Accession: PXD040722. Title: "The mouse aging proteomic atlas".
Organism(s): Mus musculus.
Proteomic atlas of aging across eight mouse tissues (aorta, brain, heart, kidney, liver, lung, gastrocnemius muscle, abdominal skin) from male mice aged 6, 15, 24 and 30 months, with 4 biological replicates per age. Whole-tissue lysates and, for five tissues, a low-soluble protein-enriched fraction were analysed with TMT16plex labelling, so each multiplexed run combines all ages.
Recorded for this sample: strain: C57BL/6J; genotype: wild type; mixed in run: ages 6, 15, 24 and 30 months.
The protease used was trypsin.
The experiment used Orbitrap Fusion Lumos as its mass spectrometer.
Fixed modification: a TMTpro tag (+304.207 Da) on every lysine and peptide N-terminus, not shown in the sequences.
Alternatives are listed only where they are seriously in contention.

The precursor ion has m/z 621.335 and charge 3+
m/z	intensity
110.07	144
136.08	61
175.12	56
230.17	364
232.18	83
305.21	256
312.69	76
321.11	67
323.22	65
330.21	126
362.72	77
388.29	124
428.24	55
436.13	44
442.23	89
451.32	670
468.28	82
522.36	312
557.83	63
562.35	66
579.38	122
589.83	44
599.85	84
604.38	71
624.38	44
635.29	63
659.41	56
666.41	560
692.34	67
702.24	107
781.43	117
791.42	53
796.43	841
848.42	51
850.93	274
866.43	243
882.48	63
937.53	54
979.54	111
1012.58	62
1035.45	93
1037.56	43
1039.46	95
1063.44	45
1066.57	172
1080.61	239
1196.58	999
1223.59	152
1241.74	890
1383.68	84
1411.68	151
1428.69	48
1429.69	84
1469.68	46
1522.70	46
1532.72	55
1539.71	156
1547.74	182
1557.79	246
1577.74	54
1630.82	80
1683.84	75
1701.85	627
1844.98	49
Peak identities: 451.32 y1 +K, 579.38 y2 +Q, 666.41 y3 +S, 781.43 y4 +D, 882.48 y5 +T, 979.54 y6 +P, 1066.57 y7 +S, 468.28 b1 +Y, 624.38 b2 +R, 312.69 b2++, 796.43 b4 +GD, 442.23 b5++ +S, 1196.58 b8 +PTD, 1411.68 b10 +SQ, 562.35 y2-NH3, 866.43 b5-NH3, 1383.68 a10, 136.08 Y immonium, 305.21 cleaved tag
Likeliest peptide: YRGDSPTDSQK [confident]
PTMs: only the fixed ones; Molecular formula: C67[13C]14H130N18[15N]4O27; Calculated monoisotopic mass: 1860.9827 Da; Matched intensity: 45%; Backbone bonds with an ion: 9 of 10; Protein: Succinate dehydrogenase assembly factor 2, mitochondrial (Sdhaf2, Q8C6I2); Position in protein: 33-43; Protein's organism: Mus musculus; Neutral mass: 1860.983 Da; Specificity: one end was not made by the enzyme; Residues whose order the peaks leave open: G3-D4